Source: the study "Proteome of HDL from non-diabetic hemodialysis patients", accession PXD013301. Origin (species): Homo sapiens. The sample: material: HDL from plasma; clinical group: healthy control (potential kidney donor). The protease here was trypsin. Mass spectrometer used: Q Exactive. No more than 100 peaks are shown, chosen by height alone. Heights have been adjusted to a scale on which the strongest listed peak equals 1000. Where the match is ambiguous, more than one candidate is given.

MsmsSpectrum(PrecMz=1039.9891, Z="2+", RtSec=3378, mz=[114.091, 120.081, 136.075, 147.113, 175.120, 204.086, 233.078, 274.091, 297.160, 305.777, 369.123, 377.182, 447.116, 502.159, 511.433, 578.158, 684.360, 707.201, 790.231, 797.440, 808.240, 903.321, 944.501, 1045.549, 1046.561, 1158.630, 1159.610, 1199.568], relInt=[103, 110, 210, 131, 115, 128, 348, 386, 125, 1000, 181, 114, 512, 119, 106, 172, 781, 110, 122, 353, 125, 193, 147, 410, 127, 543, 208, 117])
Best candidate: C(+39.99)TSDMETILTFIPQFHR
Match probability: 0.70
Also possible: anything else (0.30)
Neutral mass: 2077.964 Da
Ions assigned: 120.08 = F immonium, 175.12 = y1, 447.12 = b4, 578.16 = b5, 684.36 = y5, 707.20 = b6, 790.23 = b7-H2O, 797.44 = y6, 808.24 = b7, 903.32 = b8-H2O, 944.50 = y7, 1045.55 = y8, 1046.56 = y8 isotope, 1158.63 = y9